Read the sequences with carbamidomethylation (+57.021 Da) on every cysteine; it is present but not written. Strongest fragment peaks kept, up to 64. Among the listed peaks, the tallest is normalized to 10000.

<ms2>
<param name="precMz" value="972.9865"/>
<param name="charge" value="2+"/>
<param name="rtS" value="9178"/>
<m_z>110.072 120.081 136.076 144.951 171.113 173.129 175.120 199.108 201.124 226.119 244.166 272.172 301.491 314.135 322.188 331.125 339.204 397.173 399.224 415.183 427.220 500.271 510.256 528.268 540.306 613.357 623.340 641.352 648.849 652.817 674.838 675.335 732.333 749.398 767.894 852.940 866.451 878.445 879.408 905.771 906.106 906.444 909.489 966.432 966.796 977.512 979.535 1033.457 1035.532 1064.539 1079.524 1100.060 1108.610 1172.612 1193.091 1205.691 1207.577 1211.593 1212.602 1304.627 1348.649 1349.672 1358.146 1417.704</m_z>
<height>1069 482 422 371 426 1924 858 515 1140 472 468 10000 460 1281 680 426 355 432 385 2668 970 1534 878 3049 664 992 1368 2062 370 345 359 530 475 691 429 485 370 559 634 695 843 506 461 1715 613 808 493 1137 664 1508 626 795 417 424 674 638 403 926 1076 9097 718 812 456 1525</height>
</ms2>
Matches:
1. TPTDILPQISFSGSNDPR (98%)
Modifications: none | Calculated mass: 1943.9589 Da | Mass error: -0.2 ppm | Bond coverage: 11 of 17 | Source protein: protein-tyrosine-phosphatase (PTPN12, A0A8V0YAF3) | Protein's organism: Gallus gallus
Peak assignments: 120.081 [imm(F)], 171.113 [a2+], 173.129 [int IS-CO], 175.120 [y1+], 199.108 [b2+], 201.124 [int IS], 226.119 [int PQ], 272.172 [y2+], 314.135 [int PTD], 339.204 [int LPQ], 397.173 [b4-H2O+], 415.183 [b4+], 427.220 [int PTDI], 500.271 [a5+], 510.256 [b5-H2O+], 528.268 [b5+], 540.306 [int PTDIL], 613.357 [a6+], 623.340 [b6-H2O+], 641.352 [b6+], 652.817 [y12++], 732.333 [y7+], 879.408 [y8+], 966.432 [y9+], 1079.524 [y10+], 1207.577 [y11+], 1304.627 [y12+], 1417.704 [y13+]

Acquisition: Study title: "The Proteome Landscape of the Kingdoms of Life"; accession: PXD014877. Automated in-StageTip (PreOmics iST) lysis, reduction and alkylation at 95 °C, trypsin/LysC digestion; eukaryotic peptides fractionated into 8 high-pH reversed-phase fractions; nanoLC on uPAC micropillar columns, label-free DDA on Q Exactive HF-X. Recorded for this sample: organism: Gallus gallus; fraction: high-pH fraction 7. Proteins were cut into peptides with trypsin. MS/MS fragmentation: HCD.